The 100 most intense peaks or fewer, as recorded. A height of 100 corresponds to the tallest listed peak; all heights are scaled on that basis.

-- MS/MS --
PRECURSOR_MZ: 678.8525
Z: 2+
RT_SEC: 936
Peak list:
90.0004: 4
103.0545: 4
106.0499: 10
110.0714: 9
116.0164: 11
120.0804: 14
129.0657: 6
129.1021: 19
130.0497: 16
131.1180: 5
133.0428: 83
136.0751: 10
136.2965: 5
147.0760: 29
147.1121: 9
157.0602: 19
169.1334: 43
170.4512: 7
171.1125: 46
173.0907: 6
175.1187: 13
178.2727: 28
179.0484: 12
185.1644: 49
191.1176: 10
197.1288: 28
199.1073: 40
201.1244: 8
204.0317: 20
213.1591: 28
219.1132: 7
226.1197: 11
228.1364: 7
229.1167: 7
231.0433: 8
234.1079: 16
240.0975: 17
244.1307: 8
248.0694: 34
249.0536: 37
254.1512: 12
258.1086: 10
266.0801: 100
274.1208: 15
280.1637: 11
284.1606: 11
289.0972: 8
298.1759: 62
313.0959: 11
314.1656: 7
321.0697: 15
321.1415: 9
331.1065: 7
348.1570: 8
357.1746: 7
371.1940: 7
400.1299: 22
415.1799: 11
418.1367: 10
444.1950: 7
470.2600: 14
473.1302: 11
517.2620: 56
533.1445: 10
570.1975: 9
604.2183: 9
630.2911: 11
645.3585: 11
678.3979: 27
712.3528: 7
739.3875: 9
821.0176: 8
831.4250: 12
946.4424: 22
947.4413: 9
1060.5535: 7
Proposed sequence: TPVIDADKPVSSQ, 0.99
PTMs: none; Calculated monoisotopic mass: 1355.6933 Da; Precursor mass error: -2.1 ppm; Explained intensity: 29%; Cleavages seen: 9 of 12; From protein: Cytoplasmic dynein 1 heavy chain 1 (DYNC1H1, Q14204); Species: Homo sapiens; Specificity: one end was not made by the enzyme
Fragment annotation:
129.0657: y1-H2O
130.0497: y1-NH3
147.0760: y1
171.1125: a2
199.1073: b2
234.1079: y2
280.1637: b3-H2O
284.1606: internal PVS
298.1759: b3
321.1415: y3
371.1940: internal PVSS
415.1799: internal IDAD
517.2620: y5
645.3585: y6
712.3528: b7
831.4250: y8
946.4424: y9
947.4413: y9 isotope

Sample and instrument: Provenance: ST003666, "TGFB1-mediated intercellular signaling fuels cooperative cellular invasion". Taxonomy: Homo sapiens. Sample details: material: conditioned medium; strain: leader subpopulation. Peptides were produced with trypsin as the protease. The instrument was Thermo Orbitrap Fusion Lumos Tribrid, and the fragmentation method was HCD.